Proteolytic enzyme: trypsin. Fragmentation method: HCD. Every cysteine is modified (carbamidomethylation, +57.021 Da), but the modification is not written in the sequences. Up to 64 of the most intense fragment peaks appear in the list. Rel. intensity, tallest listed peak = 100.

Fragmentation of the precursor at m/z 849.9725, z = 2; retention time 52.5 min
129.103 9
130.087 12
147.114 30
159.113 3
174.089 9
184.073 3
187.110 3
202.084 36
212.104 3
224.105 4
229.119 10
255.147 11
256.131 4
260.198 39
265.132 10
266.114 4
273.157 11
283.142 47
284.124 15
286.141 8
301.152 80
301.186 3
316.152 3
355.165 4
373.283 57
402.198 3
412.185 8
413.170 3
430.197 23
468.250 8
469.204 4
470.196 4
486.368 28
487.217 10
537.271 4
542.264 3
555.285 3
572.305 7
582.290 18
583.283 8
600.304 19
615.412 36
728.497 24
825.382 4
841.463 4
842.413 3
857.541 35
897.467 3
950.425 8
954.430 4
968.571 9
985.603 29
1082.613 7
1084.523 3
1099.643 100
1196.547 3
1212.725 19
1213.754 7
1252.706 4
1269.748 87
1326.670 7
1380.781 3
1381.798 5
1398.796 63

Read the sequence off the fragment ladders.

Precursor (2+) at m/z 849.9725: neutral mass 1697.930 Da.

With water plus a proton (19.018) as the starting point, the y ladder from the C-terminus reads:
y1 147.114: +128.096 = K
y2 260.198: +113.084 = L/I
y3 373.283: +113.085 = L/I
y4 486.368: +113.085 = L/I
y5 615.412: +129.044 = E
y6 728.497: +113.085 = L/I
y7 857.541: +129.044 = E
y8 985.603: +128.062 = Q
y9 1099.643: +114.040 = N
y10 1212.725: +113.082 = L/I
y11 1269.748: +57.023 = G
y12 1398.796: +129.048 = E
Gap between the last y ion and the whole peptide (MH+): 300.14 = tentatively H + Y, or N + W, order unknown

Stepping through the b ions from the N-terminus, beginning from a proton (1.007):
b2 202.084: +201.077 = tentatively N + S, order unknown
b3 301.152: +99.068 = V
b4 430.197: +129.045 = E
b5 487.217: +57.020 = G
b6 600.304: +113.087 = L/I
b8 842.413: +242.109 = tentatively E + L/I, or N + Q, order unknown
b10 1084.523: +242.110 = tentatively E + L/I, or N + Q, order unknown

From these steps alone: {201.077}VEGLNQELELLLK. L = Leu or Ile.

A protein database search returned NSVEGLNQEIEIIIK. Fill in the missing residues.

- NS: calculated 201.075, observed 201.077
Its calculated mass is 1697.920 Da, and the precursor gives 1697.930.

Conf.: 0.99
Fragment annotation: 1099.643 = y9, 1269.748 = y11, 301.152 = b3, 1398.796 = y12, 373.283 = y3, 283.142 = b3-H2O, 260.198 = y2, 615.412 = y5, 202.084 = b2, 857.541 = y7, 147.114 = y1, 985.603 = y8, 486.368 = y4, 728.497 = y6, 430.197 = b4, 1212.725 = y10, 600.304 = b6, 582.290 = b6-H2O, 284.124 = b3-NH3, 130.087 = y1-NH3, 273.157 = a3, 229.119 = int VE, 487.217 = b5, 968.571 = y8-NH3, 174.089 = a2, 129.103 = y1-H2O, 412.185 = b4-H2O, 583.283 = b6-NH3, 286.141 = int VEG, 1082.613 = y9-NH3, 1326.670 = b12, 572.305 = a6, 954.430 = b9-NH3, 469.204 = b5-H2O, 470.196 = b5-NH3, 841.463 = prec-NH3++, 825.382 = b8-NH3, 187.110 = int SV, 1380.781 = y12-H2O, 184.073 = b2-H2O, 402.198 = a4, 1084.523 = b10, 842.413 = b8, 413.170 = b4-NH3, 1196.547 = b11-NH3, 159.113 = int SV-CO, 316.152 = int SVE